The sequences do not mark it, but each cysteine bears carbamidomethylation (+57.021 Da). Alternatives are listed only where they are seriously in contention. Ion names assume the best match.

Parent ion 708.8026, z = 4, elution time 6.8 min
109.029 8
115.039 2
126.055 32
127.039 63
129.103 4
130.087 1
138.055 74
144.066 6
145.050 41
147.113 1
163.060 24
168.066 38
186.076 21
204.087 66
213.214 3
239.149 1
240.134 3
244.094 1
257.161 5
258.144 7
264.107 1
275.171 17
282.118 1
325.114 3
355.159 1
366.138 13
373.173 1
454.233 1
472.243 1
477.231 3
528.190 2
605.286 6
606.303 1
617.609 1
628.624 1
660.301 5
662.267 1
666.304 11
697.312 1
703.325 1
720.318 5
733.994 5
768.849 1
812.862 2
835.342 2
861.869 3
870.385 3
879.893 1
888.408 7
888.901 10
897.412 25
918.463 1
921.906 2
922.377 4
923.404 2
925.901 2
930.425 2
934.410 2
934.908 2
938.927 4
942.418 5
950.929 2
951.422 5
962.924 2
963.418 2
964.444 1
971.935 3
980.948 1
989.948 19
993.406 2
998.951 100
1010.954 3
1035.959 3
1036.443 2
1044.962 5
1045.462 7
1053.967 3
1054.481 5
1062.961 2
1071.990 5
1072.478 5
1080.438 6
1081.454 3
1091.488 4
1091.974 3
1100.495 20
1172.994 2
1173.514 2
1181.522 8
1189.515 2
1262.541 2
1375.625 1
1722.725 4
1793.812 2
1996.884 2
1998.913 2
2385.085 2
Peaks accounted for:
129.103 y1-H2O
130.087 y1-NH3
138.055 oxonium HexNAc fragment
144.066 oxonium HexNAc fragment
147.113 y1
168.066 oxonium HexNAc-2H2O
186.076 oxonium HexNAc-H2O
204.087 oxonium HexNAc
240.134 b2-H2O
244.094 internal DQ
257.161 y2-H2O
258.144 b2
275.171 y2
355.159 b3-H2O
366.138 oxonium HexHexNAc
373.173 b3
454.233 b4-H2O
472.243 b4
477.231 y4
528.190 oxonium Hex2HexNAc
605.286 y5
666.304 Y1+++
720.318 y6
733.994 Y2+++
768.849 y14++
835.342 y7
897.412 Y0++
922.377 y8
993.406 y9
998.951 Y1++
1071.990 Y1+Fuc++
1080.438 y10
1100.495 Y2++
1173.514 Y2+Fuc++
1181.522 Y3++
1189.515 b11
1262.541 Y4++
1793.812 Y0
1996.884 Y1
Candidate: EKDVN(HexNAc2Hex3Fuc1)KSASDDQSDQK - strong, 90%
Bond coverage: 12 of 15; Protein: Prolyl 4-hydroxylase subunit alpha-1 (P4HA1, P13674); Protein's organism: Homo sapiens; Neutral mass: 2831.181 Da

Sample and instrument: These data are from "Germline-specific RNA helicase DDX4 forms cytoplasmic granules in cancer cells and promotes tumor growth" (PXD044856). The sample was taken from Homo sapiens. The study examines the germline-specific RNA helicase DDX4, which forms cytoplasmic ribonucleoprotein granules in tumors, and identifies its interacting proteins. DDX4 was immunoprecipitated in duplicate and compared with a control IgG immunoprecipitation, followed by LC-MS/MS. Proteolytic enzyme: trypsin. These are HCD spectra acquired on LTQ Orbitrap Elite.